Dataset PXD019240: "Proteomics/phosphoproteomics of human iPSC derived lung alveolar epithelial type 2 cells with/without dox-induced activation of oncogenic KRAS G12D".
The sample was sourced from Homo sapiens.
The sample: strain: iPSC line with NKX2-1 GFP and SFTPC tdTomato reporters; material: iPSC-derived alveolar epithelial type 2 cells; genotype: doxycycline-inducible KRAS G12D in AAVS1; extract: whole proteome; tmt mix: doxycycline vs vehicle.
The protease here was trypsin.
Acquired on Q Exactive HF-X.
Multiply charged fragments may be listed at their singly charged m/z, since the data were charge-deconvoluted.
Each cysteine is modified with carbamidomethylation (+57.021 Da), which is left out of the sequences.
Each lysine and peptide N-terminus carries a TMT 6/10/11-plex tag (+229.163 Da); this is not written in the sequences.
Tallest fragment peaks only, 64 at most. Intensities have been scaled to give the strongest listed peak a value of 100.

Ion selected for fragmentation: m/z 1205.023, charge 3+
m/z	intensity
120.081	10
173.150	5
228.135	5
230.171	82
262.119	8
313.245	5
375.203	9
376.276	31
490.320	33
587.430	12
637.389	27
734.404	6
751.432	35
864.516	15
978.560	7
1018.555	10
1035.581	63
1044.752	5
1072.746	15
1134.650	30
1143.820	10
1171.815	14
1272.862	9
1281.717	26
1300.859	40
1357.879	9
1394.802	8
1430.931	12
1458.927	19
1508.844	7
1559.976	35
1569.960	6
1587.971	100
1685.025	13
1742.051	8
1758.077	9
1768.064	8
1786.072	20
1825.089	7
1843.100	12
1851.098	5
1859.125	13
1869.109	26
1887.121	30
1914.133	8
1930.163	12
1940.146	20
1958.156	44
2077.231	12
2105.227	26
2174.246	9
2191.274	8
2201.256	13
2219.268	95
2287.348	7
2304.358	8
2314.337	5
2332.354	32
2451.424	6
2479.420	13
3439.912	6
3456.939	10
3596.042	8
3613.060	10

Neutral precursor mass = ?
3612.047 Da = 3 × (m/z − 1.00728).

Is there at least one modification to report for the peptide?
No modifications to list.

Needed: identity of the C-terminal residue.
Lysine, written K.

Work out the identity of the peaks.
m/z 1587.971: b8
m/z 2219.268: b14
m/z 230.171: whole tag
m/z 1035.581: y7
m/z 1958.156: b12
m/z 1300.859: b5
m/z 751.432: y4
m/z 1559.976: a8
m/z 490.320: y2
m/z 2332.354: b15
m/z 376.276: y1
m/z 1134.650: y8
m/z 1887.121: b11
m/z 637.389: y3
m/z 1281.717: y9
m/z 1869.109: b11-H2O
m/z 2105.227: b13
m/z 1786.072: b10
m/z 1940.146: b12-H2O
m/z 1458.927: b7
m/z 1072.746: b3
m/z 864.516: y5
m/z 1171.815: b4
m/z 1685.025: b9
m/z 2479.420: b16
m/z 1859.125: a11
m/z 2201.256: b14-H2O
m/z 587.430: b1
m/z 2077.231: a13
m/z 1430.931: a7
m/z 1930.163: a12
m/z 1143.820: a4
m/z 3613.060: precursor
m/z 120.081: Imm-F
m/z 1018.555: y7-NH3
m/z 1758.077: a10
m/z 1357.879: b6
m/z 375.203: int(FNL)
m/z 1272.862: a5
m/z 2304.358: a15
m/z 1394.802: y10
m/z 262.119: int(FN)
m/z 2191.274: a14
m/z 1768.064: b10-H2O
m/z 978.560: y6
m/z 1508.844: y11
m/z 2451.424: a16
m/z 734.404: y4-NH3
m/z 1569.960: b8-H2O
m/z 2314.337: b15-H2O
m/z 228.135: int(NL)
m/z 1044.752: a3

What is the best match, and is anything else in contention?
KQKVEGTEPTTAFNLFVGNLNFNK
Probability correct: 99%

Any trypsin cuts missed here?
The sequence shows 2: after K1 and K3.

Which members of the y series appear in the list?
y1, y2, y3, y4, y5, y6, y7, y8, y9, y10 and y11.

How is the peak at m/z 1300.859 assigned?
At m/z 1300.859: b5, corresponding to the first 5 residues (KQKVE), charge 1+.

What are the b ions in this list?
b1, b3, b4, b5, b6, b7, b8, b9, b10, b11, b12, b13, b14, b15 and b16.